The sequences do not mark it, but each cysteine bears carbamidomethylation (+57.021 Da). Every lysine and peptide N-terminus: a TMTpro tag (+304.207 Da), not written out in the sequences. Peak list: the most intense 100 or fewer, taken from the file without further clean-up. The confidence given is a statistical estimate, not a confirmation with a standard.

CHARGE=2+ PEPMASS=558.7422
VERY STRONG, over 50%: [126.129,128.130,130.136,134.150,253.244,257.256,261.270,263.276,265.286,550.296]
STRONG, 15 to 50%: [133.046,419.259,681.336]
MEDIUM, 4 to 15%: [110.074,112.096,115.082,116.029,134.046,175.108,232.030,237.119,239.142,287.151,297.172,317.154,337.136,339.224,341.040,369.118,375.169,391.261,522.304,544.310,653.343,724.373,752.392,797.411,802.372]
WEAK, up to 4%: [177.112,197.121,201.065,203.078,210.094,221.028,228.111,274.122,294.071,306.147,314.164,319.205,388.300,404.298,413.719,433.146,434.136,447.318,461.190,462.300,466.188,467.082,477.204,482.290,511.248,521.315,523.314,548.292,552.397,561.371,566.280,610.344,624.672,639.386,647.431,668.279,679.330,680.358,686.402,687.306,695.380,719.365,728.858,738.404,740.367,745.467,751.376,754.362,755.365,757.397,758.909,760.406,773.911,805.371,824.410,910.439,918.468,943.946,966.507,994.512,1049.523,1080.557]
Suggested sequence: NMMAACD 0.80; alternatively other 0.20
Precursor neutral mass: 1115.470 Da
Fragment assignments: 126.129 tag reporter; 128.130 tag reporter; 130.136 tag reporter; 134.150 tag reporter; 294.071 y2; 391.261 a1; 419.259 b1; 522.304 a2; 550.296 b2; 653.343 a3; 681.336 b3

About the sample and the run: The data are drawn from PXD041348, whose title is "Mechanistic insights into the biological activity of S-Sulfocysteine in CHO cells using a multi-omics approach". The sample analysed here came from Cricetulus griseus. The sample was digested using trypsin. These spectra were measured on timsTOF Pro.